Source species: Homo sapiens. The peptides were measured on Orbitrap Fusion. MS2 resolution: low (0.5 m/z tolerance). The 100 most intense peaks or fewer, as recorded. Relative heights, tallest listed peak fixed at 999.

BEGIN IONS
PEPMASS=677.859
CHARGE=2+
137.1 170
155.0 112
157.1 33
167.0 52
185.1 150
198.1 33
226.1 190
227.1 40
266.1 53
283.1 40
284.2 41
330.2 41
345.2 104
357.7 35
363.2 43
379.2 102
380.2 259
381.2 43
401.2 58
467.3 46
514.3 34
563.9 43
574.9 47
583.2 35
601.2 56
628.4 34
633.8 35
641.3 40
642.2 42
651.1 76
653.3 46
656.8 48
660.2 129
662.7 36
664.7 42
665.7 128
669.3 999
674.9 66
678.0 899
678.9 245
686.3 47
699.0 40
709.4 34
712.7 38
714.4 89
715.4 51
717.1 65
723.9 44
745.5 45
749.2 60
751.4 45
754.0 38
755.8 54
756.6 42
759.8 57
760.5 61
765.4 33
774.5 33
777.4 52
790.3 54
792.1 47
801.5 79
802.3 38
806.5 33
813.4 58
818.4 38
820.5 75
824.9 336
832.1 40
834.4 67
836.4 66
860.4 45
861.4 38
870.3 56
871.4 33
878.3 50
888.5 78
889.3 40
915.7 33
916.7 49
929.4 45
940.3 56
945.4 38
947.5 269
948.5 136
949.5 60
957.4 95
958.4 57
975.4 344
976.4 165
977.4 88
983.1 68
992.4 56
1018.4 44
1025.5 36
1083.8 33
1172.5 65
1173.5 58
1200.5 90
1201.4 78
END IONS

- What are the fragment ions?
  y(1)-H2O 137.1; y(1) 155.0; y(2)-NH3 266.1; y(2) 283.1; b(2) 330.2; y(3)-NH3 363.2; y(3) 380.2; y(3) iso1 381.2; y(4) 467.3; b(4) 514.3; b(5) 601.2; y(6) 641.3; parent-H2O 2+ 669.3; b(6) 714.4; b(6) iso1 715.4; b(7) 801.5; b(7) iso1 802.3; a(8) 860.4; b(8) 888.5; b(8) iso1 889.3; a(9) 947.5; b(9)-H2O 957.4; b(9) 975.4; b(9) iso1 976.4; y(10) 1025.5; a(11) 1172.5; b(11) 1200.5; b(11) iso1 1201.4

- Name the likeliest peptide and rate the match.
  * R[Label:13C(6)15N(4)]YPSSISSSPQK[Label:13C(6)15N(2)], 99%

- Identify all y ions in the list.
  y1, y2, y3, y4, y6 and y10.

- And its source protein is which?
  Ubiquitin-associated protein 2-like (UBAP2L, Q14157), residues 601 to 612.